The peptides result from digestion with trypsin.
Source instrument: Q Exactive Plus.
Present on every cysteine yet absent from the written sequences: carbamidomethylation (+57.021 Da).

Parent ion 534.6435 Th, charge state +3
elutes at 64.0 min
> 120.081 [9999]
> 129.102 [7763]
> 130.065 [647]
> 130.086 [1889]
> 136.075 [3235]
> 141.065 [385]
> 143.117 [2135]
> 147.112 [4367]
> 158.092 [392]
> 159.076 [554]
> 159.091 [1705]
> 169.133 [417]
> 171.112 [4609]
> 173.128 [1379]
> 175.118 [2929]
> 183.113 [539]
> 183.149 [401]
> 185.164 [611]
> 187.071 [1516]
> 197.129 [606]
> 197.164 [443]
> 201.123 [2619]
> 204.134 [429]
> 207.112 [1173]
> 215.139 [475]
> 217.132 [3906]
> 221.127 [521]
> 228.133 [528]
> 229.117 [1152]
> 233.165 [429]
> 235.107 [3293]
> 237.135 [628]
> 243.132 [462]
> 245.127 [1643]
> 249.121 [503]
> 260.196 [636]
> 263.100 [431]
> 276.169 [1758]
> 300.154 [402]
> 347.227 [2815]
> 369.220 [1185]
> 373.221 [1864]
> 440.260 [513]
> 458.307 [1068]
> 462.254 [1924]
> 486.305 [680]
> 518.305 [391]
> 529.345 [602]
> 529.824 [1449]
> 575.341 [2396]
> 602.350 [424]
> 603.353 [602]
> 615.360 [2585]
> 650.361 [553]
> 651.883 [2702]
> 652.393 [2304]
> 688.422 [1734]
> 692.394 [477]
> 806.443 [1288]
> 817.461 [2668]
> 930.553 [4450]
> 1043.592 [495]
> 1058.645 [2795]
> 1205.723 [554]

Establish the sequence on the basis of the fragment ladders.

The precursor appears at m/z 534.6435 with charge 3+; its neutral mass is 1600.909 Da.

Beginning at water plus a proton (19.018), read the y ions from the C-terminus:
y1 147.112: +128.094 = K
y2 260.196: +113.084 = L/I
y3 347.227: +87.031 = S
y4 462.254: +115.027 = D
y5 575.341: +113.087 = L/I
y6 688.422: +113.081 = L/I
y7 817.461: +129.039 = E
y8 930.553: +113.092 = L/I
y9 1058.645: +128.092 = K
Remaining mass between the last y ion and MH+: 543.27 = a gap, left open

b series, N-terminal residue first, counted from a proton (1.007):
b2 171.112: +170.105 = a gap that may be A + V, or G + L/I (this step gives no order)
b3 300.154: +129.042 = E

Across the two ladders, b 300.154 to the complement of y 1058.645: 244.12 = a gap that may be F + P, or L/I + M (this step gives no order)

From these steps alone: <gap 170.105>E<gap 244.12>KLELLDSLK. L = Leu or Ile.

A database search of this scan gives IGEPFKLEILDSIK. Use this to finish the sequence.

IG weighs 170.106, for the gap of 170.105.
PF weighs 244.121, for the gap of 244.12.
Whole peptide: calculated 1600.908 Da, measured 1600.909.

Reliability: firm, 99%
Peak labels: 120.081: immonium F, 129.102: y1-H2O, 130.086: y1-NH3, 143.117: a2, 147.112: y1, 159.076: GE-CO internal, 171.112: b2, 173.128: SI-CO internal, 183.113: SI-H2O internal, 187.071: GE internal, 201.123: SI internal, 215.139: LE-CO internal, 217.132: PF-CO internal, 229.117: LD internal, 243.132: LE internal, 245.127: PF internal, 260.196: y2, 276.169: FK internal, 300.154: b3, 347.227: y3, 373.221: PFK internal, 462.254: y4, 486.305: PFKL internal, 529.824: y9++, 575.341: y5, 603.353: y10++, 651.883: y11++, 688.422: y6, 817.461: y7, 930.553: y8, 1058.645: y9